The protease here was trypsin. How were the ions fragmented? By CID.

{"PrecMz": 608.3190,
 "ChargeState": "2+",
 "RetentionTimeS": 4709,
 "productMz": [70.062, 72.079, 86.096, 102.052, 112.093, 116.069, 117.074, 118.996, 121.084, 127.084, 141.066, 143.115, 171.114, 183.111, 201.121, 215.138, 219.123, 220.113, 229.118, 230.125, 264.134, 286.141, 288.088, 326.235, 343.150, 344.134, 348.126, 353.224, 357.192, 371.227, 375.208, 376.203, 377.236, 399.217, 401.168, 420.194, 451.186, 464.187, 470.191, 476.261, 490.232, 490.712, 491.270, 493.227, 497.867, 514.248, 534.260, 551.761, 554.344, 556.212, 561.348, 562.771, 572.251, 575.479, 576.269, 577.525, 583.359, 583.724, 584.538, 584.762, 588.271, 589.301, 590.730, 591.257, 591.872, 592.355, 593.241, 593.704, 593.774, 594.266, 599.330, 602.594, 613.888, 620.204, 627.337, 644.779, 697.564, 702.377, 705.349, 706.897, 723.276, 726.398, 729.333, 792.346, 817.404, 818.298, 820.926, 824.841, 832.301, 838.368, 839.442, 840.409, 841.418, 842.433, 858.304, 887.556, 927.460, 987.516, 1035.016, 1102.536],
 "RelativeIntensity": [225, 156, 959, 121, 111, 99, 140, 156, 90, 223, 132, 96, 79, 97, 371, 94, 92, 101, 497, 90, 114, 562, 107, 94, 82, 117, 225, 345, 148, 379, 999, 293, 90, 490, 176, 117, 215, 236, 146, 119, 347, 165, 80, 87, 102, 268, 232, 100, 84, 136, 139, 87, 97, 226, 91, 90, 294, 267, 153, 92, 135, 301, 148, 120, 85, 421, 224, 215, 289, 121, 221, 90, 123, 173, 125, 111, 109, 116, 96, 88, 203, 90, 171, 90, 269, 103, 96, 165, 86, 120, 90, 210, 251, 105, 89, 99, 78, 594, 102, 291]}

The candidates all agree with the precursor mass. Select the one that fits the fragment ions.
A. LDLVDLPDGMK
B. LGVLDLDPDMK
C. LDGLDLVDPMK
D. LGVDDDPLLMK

LDGLDLVDPMK, candidate C. Matches among the b and y ions: 3 for A, 4 for B, 14 for C and 2 for D.

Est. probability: 99%
Annotated peaks: 375.208 y3, 490.232 y4, 589.301 y5, 702.377 y6, 817.404 y7, 987.516 y9, 1102.536 y10, 229.118 b2, 286.141 b3, 399.217 b4, 514.248 b5, 627.337 b6, 726.398 b7, 841.418 b8, 357.192 y3-H2O, 201.121 a2, 371.227 a4, 401.168 int. DGLD, 70.062 P immonium, 72.079 V immonium, 86.096 L/I immonium